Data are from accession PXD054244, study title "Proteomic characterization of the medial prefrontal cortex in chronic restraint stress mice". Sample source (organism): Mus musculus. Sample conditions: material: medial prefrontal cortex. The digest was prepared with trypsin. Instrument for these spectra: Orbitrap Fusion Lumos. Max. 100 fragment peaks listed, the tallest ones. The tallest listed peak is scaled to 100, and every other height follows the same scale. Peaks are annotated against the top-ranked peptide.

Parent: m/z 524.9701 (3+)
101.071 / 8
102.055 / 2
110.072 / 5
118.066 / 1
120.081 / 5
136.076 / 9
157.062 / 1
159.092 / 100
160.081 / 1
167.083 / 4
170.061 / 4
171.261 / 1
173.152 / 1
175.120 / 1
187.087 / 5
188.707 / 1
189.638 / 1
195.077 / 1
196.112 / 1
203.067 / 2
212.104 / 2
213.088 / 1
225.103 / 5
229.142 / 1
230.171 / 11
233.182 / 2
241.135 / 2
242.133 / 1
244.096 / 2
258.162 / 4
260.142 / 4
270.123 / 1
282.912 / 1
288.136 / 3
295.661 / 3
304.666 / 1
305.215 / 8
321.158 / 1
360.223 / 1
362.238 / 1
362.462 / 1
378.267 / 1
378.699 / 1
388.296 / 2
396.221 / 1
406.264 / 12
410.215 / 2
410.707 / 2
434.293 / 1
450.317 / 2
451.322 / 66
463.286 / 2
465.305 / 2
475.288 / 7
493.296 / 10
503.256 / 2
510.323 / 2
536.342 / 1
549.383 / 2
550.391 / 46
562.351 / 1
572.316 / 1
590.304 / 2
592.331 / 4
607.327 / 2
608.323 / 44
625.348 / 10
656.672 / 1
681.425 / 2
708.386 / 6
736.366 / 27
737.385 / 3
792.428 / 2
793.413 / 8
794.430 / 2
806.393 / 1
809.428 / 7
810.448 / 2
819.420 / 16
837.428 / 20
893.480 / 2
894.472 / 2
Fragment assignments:
451.32 y1 +K[+304.2071]
550.39 y2 +V
406.26 b1 +[+304.2071]-T
493.30 b2 +S
608.32 b3 +D
837.43 b5 +QT
434.29 y1-NH3
360.22 y3-NH3++
475.29 b2-H2O
819.42 b5-H2O
378.27 a1
465.31 a2
203.07 int. SD
244.10 int. DQ
260.14 int. TW-CO
270.12 int. TW-H2O
288.14 int. TW
101.07 imm. Q
159.09 imm. W
305.22 cleaved tag
Leading candidate: [+304.2071]-TSDQTWVK[+304.2071]
Confidence: confident
Elemental formula: C58[13C]14H115N13[15N]4O21
Monoisotopic mass: 1571.8805 Da
Precursor error: +5.1 ppm
Intensity explained: 65%
Cleavages seen: 6 of 7
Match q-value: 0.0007
Protein match: Cytoplasmic dynein 1 heavy chain 1 (Dync1h1, Q9JHU4)
Position in protein: 2693-2700
Organism: Mus musculus
Precursor neutral mass: 1571.888 Da